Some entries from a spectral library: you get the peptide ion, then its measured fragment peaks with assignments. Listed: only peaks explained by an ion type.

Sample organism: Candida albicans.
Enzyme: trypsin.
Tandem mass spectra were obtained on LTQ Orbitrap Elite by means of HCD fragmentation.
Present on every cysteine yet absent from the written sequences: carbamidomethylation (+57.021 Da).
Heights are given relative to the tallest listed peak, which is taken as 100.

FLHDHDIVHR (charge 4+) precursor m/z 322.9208
```text
• 110.072 | 45 immonium H
• 112.088 | 2 immonium R-NH3
• 120.082 | 100 immonium F
• 156.593 | 2 y2++
• 158.093 | 4 y1-NH3
• 175.120 | 30 y1
• 201.124 | 10 internal-DI-CO
• 223.157 | 2 internal-LH-CO
• 225.099 | 4 internal-HD-CO
• 229.119 | 4 internal-DI
• 233.166 | 4 a2
• 237.136 | 4 internal-VH
• 251.151 | 4 internal-LH
• 253.094 | 22 internal-HD
• 295.153 | 3 y2-NH3
• 312.180 | 15 y2
• 343.507 | 2 y8+++
• 366.180 | 3 internal-LHD
• 368.122 | 5 internal-DHD
• 388.713 | 2 y6++
• 394.222 | 2 y3-NH3
• 411.249 | 15 y3
• 446.226 | 2 y7++
• 505.181 | 8 internal-HDHD
• 524.333 | 5 y4
• 639.361 | 5 y5
• 776.419 | 2 y6
```
Chance of being right: 0.99

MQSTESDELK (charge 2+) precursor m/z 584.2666
```text
• 101.072 | 10 immonium Q
• 101.109 | 5 immonium K
• 102.056 | 6 immonium E
• 104.054 | 97 immonium M
• 129.103 | 100 y1-H2O
• 130.087 | 36 y1-NH3
• 147.114 | 56 y1
• 243.081 | 18 b2-NH3
• 260.108 | 25 b2
• 260.199 | 14 y2
• 314.102 | 4 internal-ESD-H2O
• 332.111 | 11 internal-ESD
• 371.233 | 7 y3-H2O
• 389.242 | 5 y3
• 509.742 | 8 y9-H2O++
• 591.303 | 13 y5
• 720.345 | 9 y6
• 821.392 | 13 y7
• 890.414 | 4 y8-H2O
• 908.426 | 47 y8
• 1019.463 | 11 y9-NH3
```
Chance of being right: 0.99

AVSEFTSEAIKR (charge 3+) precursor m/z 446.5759
```text
• 102.056 | 5 immonium E
• 120.082 | 57 immonium F
• 143.119 | 100 a2
• 171.077 | 13 internal-TS-H2O
• 171.114 | 24 b2
• 175.120 | 23 y1
• 189.088 | 40 internal-TS
• 199.073 | 3 internal-SE-H2O
• 200.140 | 3 y3-NH3++
• 217.083 | 42 internal-SE
• 221.130 | 10 internal-FT-CO
• 231.114 | 7 internal-FT-H2O
• 249.124 | 10 internal-FT
• 286.188 | 3 y2-NH3
• 303.216 | 7 y2
• 352.210 | 5 y6++
• 364.152 | 4 internal-SEF
• 402.735 | 9 y7++
• 416.298 | 6 y3
• 467.263 | 3 y8-H2O++
• 476.270 | 9 y8++
• 487.338 | 16 y4
• 531.786 | 5 y9-H2O++
• 584.306 | 5 y10++
• 616.381 | 13 y5
• 703.413 | 42 y6
• 804.462 | 38 y7
• 951.531 | 23 y8
```
Chance of being right: 0.99

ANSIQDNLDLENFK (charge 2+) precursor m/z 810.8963
```text
• 101.072 | 44 immonium Q
• 120.082 | 100 immonium F
• 129.103 | 64 y1-H2O
• 130.087 | 26 y1-NH3
• 147.114 | 76 y1
• 186.088 | 40 b2
• 255.110 | 64 b3-H2O
• 273.120 | 43 b3
• 408.230 | 18 y3
• 650.354 | 18 y5
• 765.379 | 20 y6
• 1107.544 | 26 y9
• 1218.578 | 15 y10-NH3
• 1235.600 | 20 y10
```
Chance of being right: 0.90